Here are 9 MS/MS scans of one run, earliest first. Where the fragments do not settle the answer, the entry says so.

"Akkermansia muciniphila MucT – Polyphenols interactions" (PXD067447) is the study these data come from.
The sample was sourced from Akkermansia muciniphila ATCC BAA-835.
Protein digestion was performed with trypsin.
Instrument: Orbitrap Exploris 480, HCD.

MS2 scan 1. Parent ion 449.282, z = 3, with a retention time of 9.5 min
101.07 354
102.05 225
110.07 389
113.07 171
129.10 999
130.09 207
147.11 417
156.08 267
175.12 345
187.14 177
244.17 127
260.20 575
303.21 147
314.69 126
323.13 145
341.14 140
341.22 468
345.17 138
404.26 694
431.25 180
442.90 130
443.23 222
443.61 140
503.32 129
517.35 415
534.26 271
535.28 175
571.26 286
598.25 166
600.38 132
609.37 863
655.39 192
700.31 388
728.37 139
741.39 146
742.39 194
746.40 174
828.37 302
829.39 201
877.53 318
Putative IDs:
- KPDRPAVKLPPK (0.90)
Peak identities:
- 129.10: y1-H2O
- 130.09: y1-NH3
- 147.11: y1
- 244.17: y2
- 341.22: y3
- 443.61: parent-NH3+++
- 503.32: b9++
- 609.37: y11++
Looks chimeric with: GMRPEEQITKR [z=3] - y1 175.12, y2 303.21, b3 345.17, y3 404.26, y4 517.35, b5 571.26, b6 700.31, b7 828.37

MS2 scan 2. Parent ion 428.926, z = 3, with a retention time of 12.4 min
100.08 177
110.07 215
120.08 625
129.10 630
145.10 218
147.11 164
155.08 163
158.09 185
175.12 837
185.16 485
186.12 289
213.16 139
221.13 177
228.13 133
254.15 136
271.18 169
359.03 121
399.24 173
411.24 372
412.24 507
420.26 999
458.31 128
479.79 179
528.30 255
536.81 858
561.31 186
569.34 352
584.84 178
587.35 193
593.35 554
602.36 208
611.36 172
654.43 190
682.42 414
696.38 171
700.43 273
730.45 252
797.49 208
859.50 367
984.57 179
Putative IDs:
- VLNVEKARLDK (0.99)
Peak identities:
- 129.10: y1-H2O
- 147.11: y1
- 185.16: a2
- 213.16: b2
- 479.79: y8++
- 528.30: y9-NH3++
- 536.81: y9++
- 561.31: b10-NH3++
- 584.84: y10-NH3++
- 593.35: y10++
- 602.36: y5
- 730.45: y6
- 859.50: y7

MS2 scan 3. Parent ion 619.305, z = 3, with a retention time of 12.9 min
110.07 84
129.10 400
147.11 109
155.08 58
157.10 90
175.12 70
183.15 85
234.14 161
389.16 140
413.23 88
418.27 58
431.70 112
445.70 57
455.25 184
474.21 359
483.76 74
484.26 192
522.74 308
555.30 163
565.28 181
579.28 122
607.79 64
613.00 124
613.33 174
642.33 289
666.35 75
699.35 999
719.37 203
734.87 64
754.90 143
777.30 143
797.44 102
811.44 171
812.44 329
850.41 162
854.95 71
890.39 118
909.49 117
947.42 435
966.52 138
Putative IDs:
- GVCQHHDLGPLGSAAHTR (0.99)
Peak identities:
- 110.07: imm(H)
- 129.10: a2
- 155.08: int GP
- 157.10: b2
- 175.12: y1
- 389.16: b7++
- 413.23: y3
- 445.70: b8++
- 455.25: y9++
- 474.21: b9++
- 483.76: y10++
- 484.26: y4
- 522.74: b10++
- 555.30: y5
- 579.28: b11++
- 607.79: b12++
- 642.33: y6
- 666.35: y13++
- 699.35: y7
- 734.87: y14++
- 777.30: b7
- 812.44: y8
- 850.41: y16++
- 890.39: b8
- 909.49: y9
- 947.42: b9
- 966.52: y10

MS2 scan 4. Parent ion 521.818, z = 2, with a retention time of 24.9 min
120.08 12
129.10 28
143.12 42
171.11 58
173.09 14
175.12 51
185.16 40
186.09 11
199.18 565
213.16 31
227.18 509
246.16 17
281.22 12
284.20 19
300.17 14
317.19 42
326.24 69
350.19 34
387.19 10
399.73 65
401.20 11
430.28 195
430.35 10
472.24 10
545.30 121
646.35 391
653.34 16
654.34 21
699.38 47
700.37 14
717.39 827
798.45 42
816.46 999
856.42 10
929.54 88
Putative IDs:
- LLVATDIAAR (0.98)
Peak identities:
- 143.12: int VA-CO
- 171.11: int VA
- 173.09: int AT
- 175.12: y1
- 185.16: int LV-CO
- 199.18: a2
- 213.16: int LV
- 227.18: b2
- 246.16: y2
- 284.20: int LVA
- 300.17: y3-NH3
- 317.19: y3
- 326.24: b3
- 350.19: y7-H2O++
- 387.19: int VATD
- 399.73: y8-H2O++
- 430.28: y4
- 545.30: y5
- 646.35: y6
- 699.38: y7-H2O
- 700.37: y7-NH3
- 717.39: y7
- 798.45: y8-H2O
- 816.46: y8
- 929.54: y9

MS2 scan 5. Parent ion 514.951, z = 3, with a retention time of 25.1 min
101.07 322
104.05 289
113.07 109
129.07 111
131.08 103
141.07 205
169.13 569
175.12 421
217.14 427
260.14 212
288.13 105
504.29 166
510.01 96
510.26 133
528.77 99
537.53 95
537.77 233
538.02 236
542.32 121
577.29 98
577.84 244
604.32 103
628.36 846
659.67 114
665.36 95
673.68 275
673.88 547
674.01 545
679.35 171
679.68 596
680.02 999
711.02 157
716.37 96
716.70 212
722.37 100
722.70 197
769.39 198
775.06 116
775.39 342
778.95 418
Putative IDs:
- TWTAQETPLLARR (0.90)
Peak identities:
- 101.07: imm(Q)
- 175.12: y1
- 260.14: a2
- 288.13: b2
- 542.32: y9++
- 577.84: y10++
- 628.36: y11++

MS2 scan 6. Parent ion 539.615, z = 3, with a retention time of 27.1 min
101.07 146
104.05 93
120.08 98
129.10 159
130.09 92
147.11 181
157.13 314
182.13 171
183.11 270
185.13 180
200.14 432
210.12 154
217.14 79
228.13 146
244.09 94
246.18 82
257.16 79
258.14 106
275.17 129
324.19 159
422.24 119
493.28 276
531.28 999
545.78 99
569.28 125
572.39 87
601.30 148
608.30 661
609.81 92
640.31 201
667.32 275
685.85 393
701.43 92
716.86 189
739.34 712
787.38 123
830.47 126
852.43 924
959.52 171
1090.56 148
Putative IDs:
- ALVDQMEEEGKLVR (0.99)
Peak identities:
- 101.07: imm(Q)
- 104.05: imm(M)
- 157.13: a2
- 185.13: b2
- 257.16: y2-NH3
- 545.78: y9++
- 572.39: y5
- 601.30: y10-NH3++
- 609.81: y10++
- 640.31: b6-H2O
- 667.32: y11++
- 701.43: y6
- 716.86: y12++
- 830.47: y7
- 959.52: y8
- 1090.56: y9
Looks chimeric with: QVLMDAFQK [z=2] - y1 147.11, b2 228.13, y2 275.17, y3 422.24, y4 493.28, y5 608.30, y6 739.34, y7 852.43

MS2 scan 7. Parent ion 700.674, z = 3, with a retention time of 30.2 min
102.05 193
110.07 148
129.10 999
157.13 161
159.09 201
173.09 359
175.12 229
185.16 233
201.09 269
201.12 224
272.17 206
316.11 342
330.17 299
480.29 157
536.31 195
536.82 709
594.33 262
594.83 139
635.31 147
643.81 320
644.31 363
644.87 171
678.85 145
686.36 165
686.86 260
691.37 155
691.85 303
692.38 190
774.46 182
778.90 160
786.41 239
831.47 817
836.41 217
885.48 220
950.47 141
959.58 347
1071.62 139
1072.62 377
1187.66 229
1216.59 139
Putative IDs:
- AEDLDSLNDEIVSHGLSTGK (0.90)
Peak identities:
- 102.05: imm(E)
- 110.07: imm(H)
- 129.10: y1-H2O
- 173.09: a2
- 201.09: b2
- 316.11: b3
- 778.90: y15++
- 786.41: y8
- 836.41: y16++
- 885.48: y9
- 950.47: y18++

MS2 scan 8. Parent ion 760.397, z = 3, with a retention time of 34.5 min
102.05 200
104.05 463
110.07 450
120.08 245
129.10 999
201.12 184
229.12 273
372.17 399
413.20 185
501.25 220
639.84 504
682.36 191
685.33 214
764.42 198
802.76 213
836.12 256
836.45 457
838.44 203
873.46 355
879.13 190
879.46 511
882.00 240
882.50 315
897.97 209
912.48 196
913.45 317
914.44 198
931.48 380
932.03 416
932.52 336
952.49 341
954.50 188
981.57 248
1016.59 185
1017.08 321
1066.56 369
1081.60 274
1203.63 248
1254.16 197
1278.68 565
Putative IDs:
- SFHIMLTVFHPETLYGMKK (0.60)
Peak identities:
- 102.05: imm(E)
- 104.05: imm(M)
- 110.07: imm(H)
- 120.08: imm(F)
- 129.10: y1-H2O
- 372.17: b3
- 682.36: y17+++
- 897.97: y15++
- 952.49: y8-NH3
- 954.50: y16++
- 1066.56: y9
- 1203.63: y10

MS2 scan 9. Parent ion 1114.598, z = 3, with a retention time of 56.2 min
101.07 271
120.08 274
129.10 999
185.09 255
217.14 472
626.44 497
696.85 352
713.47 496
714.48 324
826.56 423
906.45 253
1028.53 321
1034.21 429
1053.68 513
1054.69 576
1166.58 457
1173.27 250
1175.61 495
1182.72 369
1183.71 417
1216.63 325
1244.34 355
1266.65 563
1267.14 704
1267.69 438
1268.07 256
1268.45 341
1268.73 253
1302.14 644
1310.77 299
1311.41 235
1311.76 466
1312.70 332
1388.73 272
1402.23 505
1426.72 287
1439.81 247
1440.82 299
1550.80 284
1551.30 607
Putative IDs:
- KLPSISLATVYNCLEALVNHGLVNQVNFER (0.90)
Peak identities:
- 101.07: imm(Q)
- 120.08: imm(F)
- 906.45: y7
- 1034.21: y28+++
- 1166.58: y20++
- 1175.61: y10
- 1266.65: y22++
- 1302.14: y23++
- 1312.70: y11
- 1402.23: y25++
- 1426.72: y12
- 1550.80: y28++
- 1551.30: y28++ 13C